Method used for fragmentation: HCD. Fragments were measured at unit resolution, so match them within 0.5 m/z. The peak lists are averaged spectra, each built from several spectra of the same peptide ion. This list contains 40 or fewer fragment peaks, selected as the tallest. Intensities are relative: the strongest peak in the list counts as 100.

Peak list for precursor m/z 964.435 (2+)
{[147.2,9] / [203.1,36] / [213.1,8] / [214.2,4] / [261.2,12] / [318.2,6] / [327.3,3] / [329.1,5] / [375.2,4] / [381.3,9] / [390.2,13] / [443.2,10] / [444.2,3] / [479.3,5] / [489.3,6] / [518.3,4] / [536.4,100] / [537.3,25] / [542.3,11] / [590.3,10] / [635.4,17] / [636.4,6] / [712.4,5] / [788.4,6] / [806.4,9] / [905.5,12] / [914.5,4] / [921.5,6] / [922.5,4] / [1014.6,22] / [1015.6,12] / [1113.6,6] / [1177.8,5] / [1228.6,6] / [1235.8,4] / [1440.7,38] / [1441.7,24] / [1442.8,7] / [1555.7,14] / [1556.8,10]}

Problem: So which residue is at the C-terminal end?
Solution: That is lysine (K).

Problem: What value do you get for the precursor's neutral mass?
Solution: In daltons, 1926.855, from (m/z − 1.00728) × 2.

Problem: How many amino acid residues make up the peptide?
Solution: 17 residues in total.

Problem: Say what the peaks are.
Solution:
147.2 → y(1) +K
536.4 → y(4) +PYE
635.4 → y(5) +V
1014.6 → y(8) +YSE
1113.6 → y(9) +V
1228.6 → y(10) +D
1440.7 → y(12) +PD
1555.7 → y(13) +D
203.1 → b(2) +MA
914.5 → b(9)
518.3 → y(4)-H2O
537.3 → y(4)+i
636.4 → y(5)+i
1015.6 → y(8)+i
1441.7 → y(12)+i
1556.8 → y(13)+i

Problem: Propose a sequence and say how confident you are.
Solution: MAGIDPDDVYSEVPYEK
P(correct): 99%

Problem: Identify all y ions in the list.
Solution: y1, y4, y5, y8, y9, y10, y12 and y13.